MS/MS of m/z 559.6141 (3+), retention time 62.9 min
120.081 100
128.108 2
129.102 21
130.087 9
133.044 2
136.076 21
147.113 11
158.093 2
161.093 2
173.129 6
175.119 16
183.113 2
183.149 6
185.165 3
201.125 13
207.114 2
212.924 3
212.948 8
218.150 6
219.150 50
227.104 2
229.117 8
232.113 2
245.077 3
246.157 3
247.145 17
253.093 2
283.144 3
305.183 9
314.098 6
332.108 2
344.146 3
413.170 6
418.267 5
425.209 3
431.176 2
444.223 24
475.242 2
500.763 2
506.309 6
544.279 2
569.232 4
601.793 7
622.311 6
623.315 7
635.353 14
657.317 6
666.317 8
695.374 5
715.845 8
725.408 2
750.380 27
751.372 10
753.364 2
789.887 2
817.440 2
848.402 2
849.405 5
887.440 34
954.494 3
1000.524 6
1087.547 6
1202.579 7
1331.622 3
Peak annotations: [(175.119, "y1 +R"), (246.157, "y2 +A"), (506.309, "y4 +FL"), (635.353, "y5 +E"), (750.380, "y6 +D"), (887.440, "y7 +H"), (444.223, "y7++"), (1000.524, "y8 +I"), (500.763, "y8++"), (1087.547, "y9 +S"), (544.279, "y9++"), (1202.579, "y10 +D"), (601.793, "y10++"), (1331.622, "y11 +E"), (666.317, "y11++"), (715.845, "y12++ +V"), (247.145, "b2 +VF"), (158.093, "y1-NH3"), (657.317, "y11-H2O++"), (219.150, "a2"), (173.129, "internal SI-CO"), (183.113, "internal SI-H2O"), (201.125, "internal SI"), (229.117, "internal VE"), (245.077, "internal ED"), (253.093, "internal HD"), (314.098, "internal EDS-H2O"), (332.108, "internal EDS"), (344.146, "internal VED"), (431.176, "internal VEDS"), (120.081, "F immonium")]
Best hit: VFVEDSIHDEFLAR (confidence 99%)
Calculated mass: 1675.8206 Da
Precursor mass error: -0.1 ppm
Backbone bonds with an ion: 11 of 13
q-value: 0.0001
Organism: Dreissena polymorpha
Stretches of unproven order: V1-F2, F11-L12

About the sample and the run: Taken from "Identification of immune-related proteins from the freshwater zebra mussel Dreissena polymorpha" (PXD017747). Sample from Dreissena polymorpha. Digestion of the proteins employed trypsin. Instrument: Q Exactive HF.